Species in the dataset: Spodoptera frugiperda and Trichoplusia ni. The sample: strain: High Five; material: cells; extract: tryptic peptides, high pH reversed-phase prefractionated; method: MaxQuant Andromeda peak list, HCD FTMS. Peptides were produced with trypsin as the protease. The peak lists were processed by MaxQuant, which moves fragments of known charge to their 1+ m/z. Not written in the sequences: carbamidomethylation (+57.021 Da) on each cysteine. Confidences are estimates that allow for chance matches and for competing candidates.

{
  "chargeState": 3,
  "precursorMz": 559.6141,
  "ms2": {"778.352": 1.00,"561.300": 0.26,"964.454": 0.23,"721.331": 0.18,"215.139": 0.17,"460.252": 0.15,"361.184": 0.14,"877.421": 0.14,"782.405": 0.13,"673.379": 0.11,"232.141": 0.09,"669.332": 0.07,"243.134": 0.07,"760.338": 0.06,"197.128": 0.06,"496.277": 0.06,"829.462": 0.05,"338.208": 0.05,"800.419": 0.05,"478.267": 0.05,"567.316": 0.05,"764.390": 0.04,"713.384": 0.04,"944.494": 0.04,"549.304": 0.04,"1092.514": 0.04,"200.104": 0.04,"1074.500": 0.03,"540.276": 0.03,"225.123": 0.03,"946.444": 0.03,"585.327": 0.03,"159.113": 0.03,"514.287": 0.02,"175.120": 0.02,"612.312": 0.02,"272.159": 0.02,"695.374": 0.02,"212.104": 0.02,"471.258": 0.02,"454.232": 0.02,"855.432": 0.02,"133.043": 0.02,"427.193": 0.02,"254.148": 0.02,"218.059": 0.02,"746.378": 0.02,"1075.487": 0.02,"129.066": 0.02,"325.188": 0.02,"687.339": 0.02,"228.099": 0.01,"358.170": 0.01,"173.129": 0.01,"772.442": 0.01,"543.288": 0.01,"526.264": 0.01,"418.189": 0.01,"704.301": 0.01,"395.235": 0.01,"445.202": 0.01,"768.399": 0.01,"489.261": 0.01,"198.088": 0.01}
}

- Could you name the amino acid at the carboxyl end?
  The residue is arginine (R).

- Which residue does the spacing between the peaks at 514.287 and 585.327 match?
  gap=71.040; residue=alanine (A); residue mass=71.037

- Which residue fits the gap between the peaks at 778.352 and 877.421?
  gap=99.069; residue=valine (V); residue mass=99.068

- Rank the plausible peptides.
  EILGTAQSVGCTVEGR - very high, 99%

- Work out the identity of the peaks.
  {"y1": 175.120, "y2": 232.141, "y3": 361.184, "y4": 460.252, "y5": 561.300, "y6": 721.331, "y7": 778.352, "y8": 877.421, "y9": 964.454, "y10": 1092.514, "b2": 243.134, "b5": 514.287, "b6": 585.327, "b7": 713.384, "b8": 800.419, "y5-H2O": 543.288, "y6-NH3": 704.301, "y7-H2O": 760.338, "y9-H2O": 946.444, "y10-H2O": 1074.500, "y10-NH3": 1075.487, "b2-H2O": 225.123, "b3-H2O": 338.208, "b5-H2O": 496.277, "b6-H2O": 567.316, "b7-H2O": 695.374, "b8-H2O": 782.405, "a2": 215.139, "internal AQ": 200.104, "internal GC": 218.059, "internal LGT-H2O": 254.148, "internal LGT": 272.159, "internal GTAQ": 358.170, "Imm-C(cam)": 133.043}

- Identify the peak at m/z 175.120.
  The peak at m/z 175.120 is assigned to y1, which represents the last residue (R), charge 1+.

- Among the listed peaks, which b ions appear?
  b2, b5, b6, b7 and b8.

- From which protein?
  Large ribosomal subunit protein uL11 (LOC118266354, Q95V38, Spodoptera frugiperda), residues 131 to 146 (not unique: other genes encoding it, 1).